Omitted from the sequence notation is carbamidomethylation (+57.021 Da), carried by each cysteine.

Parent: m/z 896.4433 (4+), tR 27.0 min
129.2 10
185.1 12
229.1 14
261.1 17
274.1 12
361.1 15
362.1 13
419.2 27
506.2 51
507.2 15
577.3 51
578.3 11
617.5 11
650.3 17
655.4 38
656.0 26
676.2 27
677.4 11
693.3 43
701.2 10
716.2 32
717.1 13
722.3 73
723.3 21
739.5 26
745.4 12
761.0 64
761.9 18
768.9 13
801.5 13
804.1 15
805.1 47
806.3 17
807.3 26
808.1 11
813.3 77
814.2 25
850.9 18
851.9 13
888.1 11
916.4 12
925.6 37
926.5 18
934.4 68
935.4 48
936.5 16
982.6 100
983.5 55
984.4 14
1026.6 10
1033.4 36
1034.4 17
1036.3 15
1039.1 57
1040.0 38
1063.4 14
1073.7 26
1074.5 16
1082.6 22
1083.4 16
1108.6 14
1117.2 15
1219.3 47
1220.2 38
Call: TLHCRPIASLDHFTAENLSSADLVEEVASGTNK (99%)
Modifications: only the fixed ones
Error: +0.6 ppm
Bonds covered: 15 of 32
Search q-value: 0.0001
Protein: T-complex protein 1 subunit delta (CCT4, Q9VK69)
Species: Drosophila melanogaster
Precursor neutral mass: 3581.744 Da
Order taken from the database: T1-H12, F13-E16, S20-D22, N32-K33
Marked peaks:
982.6 b_17++
813.3 b_22+++
722.3 b_19+++
934.4 y_9
1039.1 b_18++
577.3 y_6
506.2 y_5
935.4 y_9 isotope
805.1 y_8
1219.3 b_22++
693.3 b_18+++
655.4 b_17+++
925.6 b_16++
1033.4 y_10
676.2 y_7
419.2 y_4
1082.6 b_19++ or y_21-H2O++
850.9 b_23+++
806.3 y_8 isotope
1034.4 y_10 isotope
650.3 b_5-H2O
261.1 y_2
507.2 y_5 isotope
801.5 y_16-H2O++
362.1 y_3
916.4 y_9-H2O or b_16-H2O++
578.3 y_6 isotope
677.4 y_7 isotope
617.5 b_16+++
1026.6 b_28+++
701.2 b_12++

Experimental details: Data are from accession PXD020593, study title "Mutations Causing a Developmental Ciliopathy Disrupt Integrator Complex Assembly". Species in the dataset: Drosophila melanogaster and Homo sapiens. Sample conditions: strain: S2. Proteolytic enzyme: trypsin. The instrument was Orbitrap Fusion. The fragment scans are low resolution (about ±0.5 m/z).